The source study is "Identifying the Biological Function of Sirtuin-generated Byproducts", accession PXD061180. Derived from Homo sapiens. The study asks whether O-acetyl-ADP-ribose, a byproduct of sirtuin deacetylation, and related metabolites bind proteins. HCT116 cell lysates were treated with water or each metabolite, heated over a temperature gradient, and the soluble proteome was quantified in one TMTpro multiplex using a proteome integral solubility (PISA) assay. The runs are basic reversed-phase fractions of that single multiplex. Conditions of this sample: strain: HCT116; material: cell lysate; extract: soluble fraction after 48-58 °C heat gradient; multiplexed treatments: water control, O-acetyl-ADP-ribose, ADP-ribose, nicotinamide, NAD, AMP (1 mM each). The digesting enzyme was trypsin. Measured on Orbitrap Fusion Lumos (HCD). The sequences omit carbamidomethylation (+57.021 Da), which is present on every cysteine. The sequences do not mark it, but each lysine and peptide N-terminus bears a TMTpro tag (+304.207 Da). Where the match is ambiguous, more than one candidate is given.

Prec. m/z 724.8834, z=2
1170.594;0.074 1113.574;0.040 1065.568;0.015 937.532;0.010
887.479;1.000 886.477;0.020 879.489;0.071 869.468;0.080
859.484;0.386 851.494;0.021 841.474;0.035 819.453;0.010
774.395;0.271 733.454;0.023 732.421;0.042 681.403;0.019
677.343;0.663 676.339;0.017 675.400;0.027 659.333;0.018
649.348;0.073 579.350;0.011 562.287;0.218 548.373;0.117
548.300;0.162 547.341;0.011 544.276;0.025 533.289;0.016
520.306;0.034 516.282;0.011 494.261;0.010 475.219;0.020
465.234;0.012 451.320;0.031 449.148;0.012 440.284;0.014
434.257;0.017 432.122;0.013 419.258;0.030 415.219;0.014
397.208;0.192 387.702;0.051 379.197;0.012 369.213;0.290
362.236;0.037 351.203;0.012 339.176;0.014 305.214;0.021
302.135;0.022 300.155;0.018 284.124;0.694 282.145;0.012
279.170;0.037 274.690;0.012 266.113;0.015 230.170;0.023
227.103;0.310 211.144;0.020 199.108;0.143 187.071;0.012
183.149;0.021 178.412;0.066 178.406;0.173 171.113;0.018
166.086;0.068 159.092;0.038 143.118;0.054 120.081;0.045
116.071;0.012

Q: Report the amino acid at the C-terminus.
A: Phenylalanine, symbol F.

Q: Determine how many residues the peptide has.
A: 11 residues.

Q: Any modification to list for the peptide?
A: Modifications to report: none.

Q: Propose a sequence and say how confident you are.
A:
1. GGEEPLPEGLF	99%

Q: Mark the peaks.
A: b6+ 887.479 | int(PEG) 284.124 | b4+ 677.343 | a6+ 859.484 | int(EP) 227.103 | b5+ 774.395 | y5+ 562.287 | int(LPEG) 397.208 | b3+ 548.300 | int(EP-CO) 199.108 | b6-H2O+ 869.468 | b9+ 1170.594 | a4+ 649.348 | y1+ 166.086 | int(GL-CO) 143.118 | imm. F 120.081 | b8+ 1113.574 | y2+ 279.170 | b1+ 362.236 | a3+ 520.306 | b2+ 419.258 | y5-H2O+ 544.276 | cleaved tag 305.214 | int(PL-CO) 183.149 | int(PL) 211.144 | b4-H2O+ 659.333 | int(EGL) 300.155 | int(GL) 171.113 | int(PEG-H2O) 266.113 | int(EGL-H2O) 282.145 | y4+ 465.234 | int(GE) 187.071 | int(PLPEG) 494.261

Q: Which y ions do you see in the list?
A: y1, y2, y4 and y5.

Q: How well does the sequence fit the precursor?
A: The deviation from the calculated m/z of 724.8833 is +0.2 ppm.

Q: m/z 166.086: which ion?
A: The ion y1+ gives the peak at m/z 166.086; it corresponds to the last residue (F), charge 1+.

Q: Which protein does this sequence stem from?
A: Citrate synthase, mitochondrial (CS, O75390), residues 110 to 120.